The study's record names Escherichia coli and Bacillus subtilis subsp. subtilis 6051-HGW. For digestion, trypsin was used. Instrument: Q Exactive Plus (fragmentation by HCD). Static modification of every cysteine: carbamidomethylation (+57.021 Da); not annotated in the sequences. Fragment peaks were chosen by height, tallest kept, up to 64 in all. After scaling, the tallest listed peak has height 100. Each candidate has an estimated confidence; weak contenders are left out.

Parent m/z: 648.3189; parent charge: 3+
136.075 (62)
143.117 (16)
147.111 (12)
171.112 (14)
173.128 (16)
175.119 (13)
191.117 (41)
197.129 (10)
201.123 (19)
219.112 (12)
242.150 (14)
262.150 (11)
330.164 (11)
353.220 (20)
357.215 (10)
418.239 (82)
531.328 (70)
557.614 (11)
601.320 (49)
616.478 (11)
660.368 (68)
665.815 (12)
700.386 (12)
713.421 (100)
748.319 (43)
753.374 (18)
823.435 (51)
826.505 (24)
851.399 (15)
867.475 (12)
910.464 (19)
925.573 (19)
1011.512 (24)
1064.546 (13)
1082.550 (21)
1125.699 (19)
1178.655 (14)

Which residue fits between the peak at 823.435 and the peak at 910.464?
Gap of 87.029 observed, consistent with residue mass 87.032 for serine (S).

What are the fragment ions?
| m/z | ion |
|---|---|
| 418.239 | y4 |
| 531.328 | y5 |
| 660.368 | y6 |
| 136.075 | Y immonium |
| 823.435 | y7 |
| 748.319 | b7 |
| 191.117 | a2 |
| 1011.512 | y9 |
| 1082.550 | y10 |
| 910.464 | y8 |
| 143.117 | internal LG-28 |
| 171.112 | internal LG |
| 1064.546 | y10-18 |
| 175.119 | y1 |
| 219.112 | b2 |
| 262.150 | y2 |
| 357.215 | internal LGVS |

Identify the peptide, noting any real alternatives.
FAEGDEVIATSYELGVSR
Probability correct: 99%

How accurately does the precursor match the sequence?
The calculated value is m/z 648.3179, and the resulting error is +1.5 ppm.